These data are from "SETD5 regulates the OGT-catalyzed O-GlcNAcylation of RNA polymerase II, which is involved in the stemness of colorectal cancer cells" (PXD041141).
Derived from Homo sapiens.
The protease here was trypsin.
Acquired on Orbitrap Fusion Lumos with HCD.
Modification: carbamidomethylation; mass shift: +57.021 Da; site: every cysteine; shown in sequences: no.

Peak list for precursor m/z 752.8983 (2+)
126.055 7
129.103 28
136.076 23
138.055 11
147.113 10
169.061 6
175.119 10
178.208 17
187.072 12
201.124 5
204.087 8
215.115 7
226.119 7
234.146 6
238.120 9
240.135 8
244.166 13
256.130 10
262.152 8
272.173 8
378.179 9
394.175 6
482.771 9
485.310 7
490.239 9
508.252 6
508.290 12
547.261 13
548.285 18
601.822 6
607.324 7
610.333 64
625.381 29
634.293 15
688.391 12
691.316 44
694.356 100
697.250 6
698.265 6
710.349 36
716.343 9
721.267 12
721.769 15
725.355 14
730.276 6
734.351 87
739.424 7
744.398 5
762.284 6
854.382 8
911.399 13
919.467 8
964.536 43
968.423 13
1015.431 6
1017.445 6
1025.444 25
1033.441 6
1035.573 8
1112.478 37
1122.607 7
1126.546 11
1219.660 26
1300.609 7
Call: EGVPSAPQNPPQRK
Probability: 99%
Chemical formula: C64H105N21O21 | Theoretical neutral mass: 1503.7794 Da | Precursor error: +1.8 ppm | Cleavages seen: 8 of 13 | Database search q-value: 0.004 | Protein match: Histone-lysine N-methyltransferase SETD5 (SETD5, Q9C0A6) | Residues: 1051-1064 | Observed mass: 1503.782 Da | Order taken from the database: E1-G2, P7-Q8, P10-R13
Fragment matches:
y1-H2O 129.103
y1 147.113
b2-H2O 169.061
b2 187.072
internal PSA-H2O 238.120
internal PSA 256.130
y8++ 482.771
y11-NH3++ 601.822
y11++ 610.333
y5 625.381
y6 739.424
y8 964.536
y9 1035.573
y10 1122.607
y11 1219.660